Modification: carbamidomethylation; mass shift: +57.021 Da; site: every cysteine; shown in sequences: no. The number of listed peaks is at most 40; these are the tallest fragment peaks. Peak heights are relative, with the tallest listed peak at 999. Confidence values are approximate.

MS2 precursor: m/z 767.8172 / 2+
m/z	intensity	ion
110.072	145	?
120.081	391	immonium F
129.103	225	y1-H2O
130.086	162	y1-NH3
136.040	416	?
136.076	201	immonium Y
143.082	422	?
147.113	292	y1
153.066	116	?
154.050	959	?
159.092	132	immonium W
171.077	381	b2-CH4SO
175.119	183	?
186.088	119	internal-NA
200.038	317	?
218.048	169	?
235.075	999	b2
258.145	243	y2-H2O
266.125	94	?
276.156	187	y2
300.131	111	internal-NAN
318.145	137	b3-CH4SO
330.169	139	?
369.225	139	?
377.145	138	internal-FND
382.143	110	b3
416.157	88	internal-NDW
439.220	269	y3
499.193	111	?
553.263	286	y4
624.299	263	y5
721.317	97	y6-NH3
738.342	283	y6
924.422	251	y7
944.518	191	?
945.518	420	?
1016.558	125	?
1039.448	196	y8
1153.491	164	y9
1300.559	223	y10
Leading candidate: SM[+15.9949]FNDWNANYEK (99%)
Calculated mass: 1533.6194 Da | Precursor mass error: +0.3 ppm | Backbone bonds with an ion: 10 of 11

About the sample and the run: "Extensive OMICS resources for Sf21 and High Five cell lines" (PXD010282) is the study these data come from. The study's record names Spodoptera frugiperda and Trichoplusia ni. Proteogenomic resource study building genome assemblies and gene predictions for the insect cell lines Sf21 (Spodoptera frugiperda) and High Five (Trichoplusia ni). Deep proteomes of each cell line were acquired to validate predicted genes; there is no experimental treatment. Sample details: strain: Sf21; material: cells; extract: tryptic peptides, high pH reversed-phase prefractionated; method: MaxQuant Andromeda peak list, HCD FTMS. Digested with trypsin. The software merged each recognised isotope cluster into one peak at charge 1.